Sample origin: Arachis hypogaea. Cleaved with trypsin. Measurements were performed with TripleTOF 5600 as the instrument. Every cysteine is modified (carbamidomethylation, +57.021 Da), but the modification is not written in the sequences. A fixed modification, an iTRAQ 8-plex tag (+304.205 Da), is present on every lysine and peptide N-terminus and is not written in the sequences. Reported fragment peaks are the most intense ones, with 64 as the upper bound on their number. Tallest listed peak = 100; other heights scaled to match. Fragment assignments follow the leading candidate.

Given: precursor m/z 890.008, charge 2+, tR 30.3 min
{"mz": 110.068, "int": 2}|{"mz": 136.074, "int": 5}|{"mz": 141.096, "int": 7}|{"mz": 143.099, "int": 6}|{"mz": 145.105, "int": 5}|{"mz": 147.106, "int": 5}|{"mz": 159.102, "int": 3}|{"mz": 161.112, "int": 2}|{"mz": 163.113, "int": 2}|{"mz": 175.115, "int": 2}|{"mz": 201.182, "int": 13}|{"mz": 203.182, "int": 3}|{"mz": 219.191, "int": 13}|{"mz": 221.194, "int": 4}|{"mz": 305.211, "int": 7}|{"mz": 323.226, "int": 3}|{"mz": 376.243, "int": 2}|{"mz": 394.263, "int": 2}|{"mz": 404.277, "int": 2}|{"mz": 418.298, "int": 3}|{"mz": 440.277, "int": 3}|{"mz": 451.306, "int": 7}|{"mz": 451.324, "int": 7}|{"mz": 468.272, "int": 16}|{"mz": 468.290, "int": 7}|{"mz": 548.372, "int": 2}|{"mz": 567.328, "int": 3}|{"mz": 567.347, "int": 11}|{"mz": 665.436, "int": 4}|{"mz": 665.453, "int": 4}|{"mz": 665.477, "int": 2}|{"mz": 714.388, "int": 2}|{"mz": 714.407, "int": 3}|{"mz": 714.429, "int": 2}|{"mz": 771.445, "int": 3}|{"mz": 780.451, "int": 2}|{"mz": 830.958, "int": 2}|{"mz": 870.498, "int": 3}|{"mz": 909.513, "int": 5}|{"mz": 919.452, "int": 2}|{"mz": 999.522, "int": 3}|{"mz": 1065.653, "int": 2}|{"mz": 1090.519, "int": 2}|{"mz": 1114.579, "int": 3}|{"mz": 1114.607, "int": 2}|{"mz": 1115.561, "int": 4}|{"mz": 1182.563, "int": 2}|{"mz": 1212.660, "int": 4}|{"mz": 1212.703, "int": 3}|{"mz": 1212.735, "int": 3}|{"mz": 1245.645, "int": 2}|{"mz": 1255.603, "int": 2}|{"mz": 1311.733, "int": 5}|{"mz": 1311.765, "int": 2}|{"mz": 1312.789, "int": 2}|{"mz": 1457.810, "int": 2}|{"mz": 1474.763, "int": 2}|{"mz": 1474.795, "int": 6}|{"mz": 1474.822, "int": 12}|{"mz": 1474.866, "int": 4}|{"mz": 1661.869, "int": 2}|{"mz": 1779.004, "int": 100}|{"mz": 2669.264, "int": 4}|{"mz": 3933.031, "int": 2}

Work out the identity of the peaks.
451.324: y1, 665.453: y3, 909.513: y5, 1212.660: y8, 1311.733: y9, 468.272: b1, 567.347: b2, 714.407: b3, 771.445: b4, 870.498: b5, 999.522: b6, 1114.579: b7, 440.277: a1, 1779.004: precursor, 136.074: imm(Y), 305.211: cleaved tag

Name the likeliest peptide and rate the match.
#1 YVFGVEDTLK (confidence 0.99)

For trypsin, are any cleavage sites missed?
Zero missed sites.

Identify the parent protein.
eRF1/Pelota-like N-terminal domain-containing protein (Ahy_A05g022579, A0A445D0X9), residues 434 to 443; it is shared, with other genes numbering 1.

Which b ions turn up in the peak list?
b1, b2, b3, b4, b5, b6 and b7.

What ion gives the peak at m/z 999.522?
Ion: b6. m/z: 999.522. Corresponds to the first 6 residues (YVFGVE), charge 1+.